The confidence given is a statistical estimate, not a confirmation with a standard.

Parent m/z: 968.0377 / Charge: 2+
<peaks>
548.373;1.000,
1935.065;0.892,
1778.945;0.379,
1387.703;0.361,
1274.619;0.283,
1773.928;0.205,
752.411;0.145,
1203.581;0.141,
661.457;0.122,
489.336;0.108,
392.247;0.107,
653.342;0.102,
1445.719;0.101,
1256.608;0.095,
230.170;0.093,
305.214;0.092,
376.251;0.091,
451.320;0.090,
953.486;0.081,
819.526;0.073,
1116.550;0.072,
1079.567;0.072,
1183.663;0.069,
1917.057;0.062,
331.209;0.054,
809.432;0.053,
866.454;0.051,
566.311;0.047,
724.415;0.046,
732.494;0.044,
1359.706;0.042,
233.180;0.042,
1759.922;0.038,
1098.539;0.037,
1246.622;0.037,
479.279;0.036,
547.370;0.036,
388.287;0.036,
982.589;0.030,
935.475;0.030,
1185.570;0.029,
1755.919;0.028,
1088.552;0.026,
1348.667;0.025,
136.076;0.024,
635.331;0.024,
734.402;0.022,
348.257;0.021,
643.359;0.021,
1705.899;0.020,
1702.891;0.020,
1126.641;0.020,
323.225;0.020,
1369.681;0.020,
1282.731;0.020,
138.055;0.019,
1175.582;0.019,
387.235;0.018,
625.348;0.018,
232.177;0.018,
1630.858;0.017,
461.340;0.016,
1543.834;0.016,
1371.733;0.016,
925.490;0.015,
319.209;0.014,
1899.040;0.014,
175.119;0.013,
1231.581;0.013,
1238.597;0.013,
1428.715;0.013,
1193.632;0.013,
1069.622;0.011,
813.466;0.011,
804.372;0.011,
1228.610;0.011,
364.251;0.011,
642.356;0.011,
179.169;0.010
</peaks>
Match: [+304.2071]-SSSSVGGSYSALPK[+304.2071] [99%]
Modified residues: a TMTpro tag on the N-terminus and a TMTpro tag on K14
Molecular formula: C72[13C]14H141N17[15N]4O28
Calculated monoisotopic mass: 1934.0606 Da
Intensity explained: 72%
Bond coverage: 13 of 13
Protein's organism: Python bivittatus
Observed mass: 1934.061 Da
Residues the ladder does not order: none
Labelled peaks: 136.08 [immonium Y] | 305.21 [whole tag] | 364.25 [a1] | 392.25 [b1] | 451.32 [y1] | 479.28 [b2] | 548.37 [y2] | 566.31 [b3] | 625.35 [a4] | 635.33 [b4-H2O] | 653.34 [b4] | 661.46 [y3] | 724.42 [a5] | 732.49 [y4] | 734.40 [b5-H2O] | 752.41 [b5] | 809.43 [b6] | 819.53 [y5] | 866.45 [b7] | 925.49 [a8] | 935.48 [b8-H2O] | 953.49 [b8] | 982.59 [y6] | 1069.62 [y7] | 1088.55 [a9] | 1098.54 [b9-H2O] | 1116.55 [b9] | 1126.64 [y8] | 1175.58 [a10] | 1183.66 [y9] | 1185.57 [b10-H2O] | 1203.58 [b10] | 1246.62 [a11] | 1256.61 [b11-H2O] | 1274.62 [b11] | 1282.73 [y10] | 1359.71 [a12] | 1369.68 [b12-H2O] | 1387.70 [b12] | 1543.83 [y13] | 1935.07 [parent]

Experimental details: Organism(s): Python bivittatus. Experimental condition: material: heart ventricle tissue; mixed: pooled feeding timepoints (TMT multiplex). Digest: trypsin. Spectrometer: Q Exactive HF-X. Multiply charged fragments may be listed at their singly charged m/z, since the data were charge-deconvoluted.